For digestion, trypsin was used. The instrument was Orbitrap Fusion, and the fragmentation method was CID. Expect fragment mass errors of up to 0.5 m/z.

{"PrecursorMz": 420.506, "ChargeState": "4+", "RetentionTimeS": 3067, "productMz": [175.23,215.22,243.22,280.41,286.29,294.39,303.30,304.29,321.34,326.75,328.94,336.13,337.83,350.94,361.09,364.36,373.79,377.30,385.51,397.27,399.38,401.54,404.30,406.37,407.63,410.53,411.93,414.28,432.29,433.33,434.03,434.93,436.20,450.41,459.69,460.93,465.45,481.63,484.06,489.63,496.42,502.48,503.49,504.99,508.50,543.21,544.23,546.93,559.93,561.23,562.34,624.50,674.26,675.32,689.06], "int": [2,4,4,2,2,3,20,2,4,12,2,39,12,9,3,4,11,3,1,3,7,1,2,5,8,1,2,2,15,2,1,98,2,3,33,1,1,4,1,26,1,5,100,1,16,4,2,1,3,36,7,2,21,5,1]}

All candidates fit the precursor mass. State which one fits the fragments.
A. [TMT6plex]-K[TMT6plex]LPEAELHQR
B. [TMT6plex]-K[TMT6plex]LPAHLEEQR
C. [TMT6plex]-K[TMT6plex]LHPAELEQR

B, namely [TMT6plex]-K[TMT6plex]LPAHLEEQR. A count of matched b and y ions gives 11 for A, 21 for B and 15 for C.

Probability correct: 0.99
Ions assigned:
mz,ion
294.39,b1²⁺
303.30,y2
336.13,b5³⁺
337.83,y5²⁺
350.94,b2²⁺
373.79,b6³⁺
399.38,b3²⁺
406.37,y6²⁺
432.29,y3
433.33,y3 isotope
434.93,b4²⁺
459.69,b8³⁺
503.49,b5²⁺
543.21,y4-H2O
544.23,y4-H2O isotope
559.93,b6²⁺
561.23,y4
562.34,y4 isotope
674.26,y5
675.32,y5 isotope